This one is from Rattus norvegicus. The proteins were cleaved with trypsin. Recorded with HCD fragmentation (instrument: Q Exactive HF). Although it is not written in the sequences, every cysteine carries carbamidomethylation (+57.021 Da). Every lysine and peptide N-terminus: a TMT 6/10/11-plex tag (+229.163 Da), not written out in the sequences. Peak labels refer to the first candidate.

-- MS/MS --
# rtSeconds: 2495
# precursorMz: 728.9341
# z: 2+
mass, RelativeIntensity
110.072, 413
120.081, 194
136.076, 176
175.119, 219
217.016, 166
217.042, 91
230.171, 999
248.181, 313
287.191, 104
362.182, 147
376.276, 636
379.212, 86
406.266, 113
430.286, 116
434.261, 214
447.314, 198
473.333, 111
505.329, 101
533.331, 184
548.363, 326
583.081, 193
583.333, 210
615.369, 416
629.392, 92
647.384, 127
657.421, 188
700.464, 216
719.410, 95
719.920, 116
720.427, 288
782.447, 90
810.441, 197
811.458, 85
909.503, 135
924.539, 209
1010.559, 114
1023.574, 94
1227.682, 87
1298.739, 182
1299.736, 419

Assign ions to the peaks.
* 120.081 = imm. F
* 136.076 = imm. Y
* 230.171 = whole tag
* 287.191 = b1
* 376.276 = y1
* 406.266 = a2
* 430.286 = y2-17
* 434.261 = b2
* 447.314 = y2
* 505.329 = a3
* 533.331 = b3
* 548.363 = y3
* 719.920 = p-18^2
* 720.427 = p-17^2
* 782.447 = a5
* 810.441 = b5
* 909.503 = b6
* 924.539 = y6
* 1010.559 = b7

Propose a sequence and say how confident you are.
1. GFVNYVTAK (confident)

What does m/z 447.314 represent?
The identity of the m/z 447.314 peak is y2: the last 2 residues (AK), charge 1+.

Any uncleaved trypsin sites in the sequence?
The peptide contains none.